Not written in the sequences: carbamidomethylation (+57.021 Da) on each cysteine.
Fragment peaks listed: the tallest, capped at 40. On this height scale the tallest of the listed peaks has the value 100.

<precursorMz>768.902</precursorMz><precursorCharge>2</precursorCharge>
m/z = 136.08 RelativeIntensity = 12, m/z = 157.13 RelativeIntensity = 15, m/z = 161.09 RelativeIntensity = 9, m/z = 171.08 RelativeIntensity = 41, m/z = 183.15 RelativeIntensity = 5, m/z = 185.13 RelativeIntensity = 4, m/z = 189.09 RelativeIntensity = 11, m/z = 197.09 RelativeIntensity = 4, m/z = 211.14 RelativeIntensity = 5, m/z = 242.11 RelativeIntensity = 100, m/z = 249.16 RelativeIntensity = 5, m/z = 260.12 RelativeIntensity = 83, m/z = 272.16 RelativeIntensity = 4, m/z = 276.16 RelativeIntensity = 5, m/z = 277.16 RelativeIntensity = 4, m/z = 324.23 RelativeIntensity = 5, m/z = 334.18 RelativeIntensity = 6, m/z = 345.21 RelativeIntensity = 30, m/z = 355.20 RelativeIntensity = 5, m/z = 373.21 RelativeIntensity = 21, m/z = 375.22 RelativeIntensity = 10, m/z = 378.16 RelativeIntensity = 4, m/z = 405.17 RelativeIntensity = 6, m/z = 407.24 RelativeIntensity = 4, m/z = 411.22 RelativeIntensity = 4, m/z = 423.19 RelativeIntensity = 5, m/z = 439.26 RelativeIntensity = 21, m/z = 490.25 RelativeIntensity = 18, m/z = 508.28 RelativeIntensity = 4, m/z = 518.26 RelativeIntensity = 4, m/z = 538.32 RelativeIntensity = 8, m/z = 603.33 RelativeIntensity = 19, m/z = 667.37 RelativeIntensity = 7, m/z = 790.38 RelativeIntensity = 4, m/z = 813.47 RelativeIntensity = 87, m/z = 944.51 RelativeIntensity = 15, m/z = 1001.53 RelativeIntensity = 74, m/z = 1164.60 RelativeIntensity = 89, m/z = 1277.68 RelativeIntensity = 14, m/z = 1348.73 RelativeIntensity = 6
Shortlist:
1) TSAIYGMPILDVEK, 99%
Modified residues: none; Elemental formula: C69H113N15O22S; Calculated mass: 1535.7905 Da; Bond coverage: 10 of 13; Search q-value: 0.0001; Measured neutral mass: 1535.789 Da; Residues whose order the peaks leave open: T1-S2, P8-I9, E13-K14
Identified fragments:
m/z = 136.08 RelativeIntensity = 12 annotation = imm. Y, m/z = 157.13 RelativeIntensity = 15 annotation = internal AI-CO, m/z = 161.09 RelativeIntensity = 9 annotation = a2, m/z = 171.08 RelativeIntensity = 41 annotation = b2-H2O, m/z = 183.15 RelativeIntensity = 5 annotation = internal PI-CO, m/z = 185.13 RelativeIntensity = 4 annotation = internal AI, m/z = 189.09 RelativeIntensity = 11 annotation = b2, m/z = 197.09 RelativeIntensity = 4 annotation = n/a, m/z = 211.14 RelativeIntensity = 5 annotation = internal PI, m/z = 242.11 RelativeIntensity = 100 annotation = b3-H2O, m/z = 249.16 RelativeIntensity = 5 annotation = internal IY-CO, m/z = 260.12 RelativeIntensity = 83 annotation = b3, m/z = 272.16 RelativeIntensity = 4 annotation = internal SAI, m/z = 276.16 RelativeIntensity = 5 annotation = y2, m/z = 277.16 RelativeIntensity = 4 annotation = internal IY, m/z = 324.23 RelativeIntensity = 5 annotation = internal PIL, m/z = 334.18 RelativeIntensity = 6 annotation = internal IYG, m/z = 345.21 RelativeIntensity = 30 annotation = a4, m/z = 355.20 RelativeIntensity = 5 annotation = b4-H2O, m/z = 373.21 RelativeIntensity = 21 annotation = b4, m/z = 375.22 RelativeIntensity = 10 annotation = y3, m/z = 378.16 RelativeIntensity = 4 annotation = n/a, m/z = 405.17 RelativeIntensity = 6 annotation = n/a, m/z = 407.24 RelativeIntensity = 4 annotation = y7++, m/z = 411.22 RelativeIntensity = 4 annotation = n/a, m/z = 423.19 RelativeIntensity = 5 annotation = n/a, m/z = 439.26 RelativeIntensity = 21 annotation = internal PILD, m/z = 490.25 RelativeIntensity = 18 annotation = y4, m/z = 508.28 RelativeIntensity = 4 annotation = n/a, m/z = 518.26 RelativeIntensity = 4 annotation = b5-H2O, m/z = 538.32 RelativeIntensity = 8 annotation = internal PILDV, m/z = 603.33 RelativeIntensity = 19 annotation = y5, m/z = 667.37 RelativeIntensity = 7 annotation = internal PILDVE, m/z = 790.38 RelativeIntensity = 4 annotation = n/a, m/z = 813.47 RelativeIntensity = 87 annotation = y7, m/z = 944.51 RelativeIntensity = 15 annotation = y8, m/z = 1001.53 RelativeIntensity = 74 annotation = y9, m/z = 1164.60 RelativeIntensity = 89 annotation = y10, m/z = 1277.68 RelativeIntensity = 14 annotation = y11, m/z = 1348.73 RelativeIntensity = 6 annotation = y12

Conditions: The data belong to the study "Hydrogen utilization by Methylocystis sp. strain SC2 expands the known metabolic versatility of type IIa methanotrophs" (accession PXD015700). The analysed material came from Methylocystis hydrogenophila. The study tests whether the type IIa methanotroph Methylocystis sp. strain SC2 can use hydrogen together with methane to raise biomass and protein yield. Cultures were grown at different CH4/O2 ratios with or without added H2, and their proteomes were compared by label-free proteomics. Conditions of this sample: strain: SC2; material: cells. The proteins underwent trypsin digestion. Acquisition instrument: Q Exactive.